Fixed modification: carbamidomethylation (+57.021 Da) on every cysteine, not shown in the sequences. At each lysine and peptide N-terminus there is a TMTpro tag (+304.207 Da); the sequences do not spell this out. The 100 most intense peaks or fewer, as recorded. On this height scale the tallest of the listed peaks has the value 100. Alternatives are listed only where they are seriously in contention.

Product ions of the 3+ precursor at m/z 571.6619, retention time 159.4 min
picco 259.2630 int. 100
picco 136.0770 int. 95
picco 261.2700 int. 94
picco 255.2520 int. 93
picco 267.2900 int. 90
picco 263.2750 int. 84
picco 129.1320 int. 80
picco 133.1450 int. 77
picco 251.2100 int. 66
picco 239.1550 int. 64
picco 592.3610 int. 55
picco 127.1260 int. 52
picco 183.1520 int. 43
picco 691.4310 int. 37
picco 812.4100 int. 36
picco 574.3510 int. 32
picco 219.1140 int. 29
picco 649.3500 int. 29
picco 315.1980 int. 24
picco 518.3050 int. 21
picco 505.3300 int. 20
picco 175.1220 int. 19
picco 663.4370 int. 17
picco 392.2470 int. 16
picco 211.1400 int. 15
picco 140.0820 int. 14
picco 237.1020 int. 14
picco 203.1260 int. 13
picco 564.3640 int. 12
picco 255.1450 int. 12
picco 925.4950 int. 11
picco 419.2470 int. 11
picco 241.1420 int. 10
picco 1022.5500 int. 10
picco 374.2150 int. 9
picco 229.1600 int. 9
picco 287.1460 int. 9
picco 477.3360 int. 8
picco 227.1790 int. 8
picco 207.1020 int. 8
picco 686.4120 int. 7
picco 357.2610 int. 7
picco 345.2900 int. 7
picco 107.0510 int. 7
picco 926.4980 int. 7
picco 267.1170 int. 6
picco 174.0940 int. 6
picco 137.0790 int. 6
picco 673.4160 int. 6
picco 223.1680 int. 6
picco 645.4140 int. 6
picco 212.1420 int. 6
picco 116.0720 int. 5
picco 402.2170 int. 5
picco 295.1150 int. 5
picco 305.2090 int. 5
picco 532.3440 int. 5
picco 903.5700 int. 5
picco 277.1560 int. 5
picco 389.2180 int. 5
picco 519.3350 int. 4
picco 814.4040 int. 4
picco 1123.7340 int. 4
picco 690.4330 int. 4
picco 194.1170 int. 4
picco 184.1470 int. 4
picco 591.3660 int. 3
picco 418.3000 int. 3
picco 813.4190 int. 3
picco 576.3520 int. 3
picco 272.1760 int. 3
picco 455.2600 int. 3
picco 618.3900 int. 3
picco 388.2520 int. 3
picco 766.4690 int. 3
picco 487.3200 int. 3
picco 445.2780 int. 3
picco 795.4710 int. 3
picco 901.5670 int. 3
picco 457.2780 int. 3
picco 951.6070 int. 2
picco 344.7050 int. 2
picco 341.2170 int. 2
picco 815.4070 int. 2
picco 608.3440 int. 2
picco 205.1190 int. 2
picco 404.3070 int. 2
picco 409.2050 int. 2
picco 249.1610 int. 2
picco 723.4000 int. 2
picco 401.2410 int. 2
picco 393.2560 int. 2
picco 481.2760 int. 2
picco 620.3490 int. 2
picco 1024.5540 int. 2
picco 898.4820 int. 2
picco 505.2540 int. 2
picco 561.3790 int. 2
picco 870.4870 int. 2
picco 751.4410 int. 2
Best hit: SLSVPLYMVFPR
Confidence in the match: 99%
Mods: only the fixed ones; Theoretical neutral mass: 1711.9656 Da; Error: -1.0 ppm; Share of listed intensity explained: 40%; Bond coverage: 9 of 11; Measured neutral mass: 1711.964 Da; Order taken from the database: V9-P11
Peaks accounted for: y1 +R = 175.1220; y4 +VFP = 518.3050; y5 +M = 649.3500; y6 +Y = 812.4100; y7 +L = 925.4950; y8 +P = 1022.5500; b1 +S = 392.2470; b2 +L = 505.3300; b3 +S = 592.3610; b4 +V = 691.4310; b6 +PL = 901.5670; y2-NH3 = 255.1450; y3-NH3 = 402.2170; b2-H2O = 487.3200; b3-H2O = 574.3510; b4-H2O = 673.4160; a2 = 477.3360; a3 = 564.3640; a4 = 663.4370; immonium Y = 136.0770; reporter = 127.1260; reporter = 129.1320; reporter = 133.1450; immonium Y M+1 = 137.0790; y6 M+1 = 813.4190; y7 M+1 = 926.4980

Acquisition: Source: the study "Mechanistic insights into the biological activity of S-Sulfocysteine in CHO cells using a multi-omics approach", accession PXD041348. The sample comes from Cricetulus griseus. Recorded for this sample: run type: fraction series; strain: CHO-K1 GS; material: cells; extract: tryptic peptides, high pH reversed-phase fraction; fraction: fraction 4. Proteins were proteolysed with trypsin. Recorded on timsTOF Pro.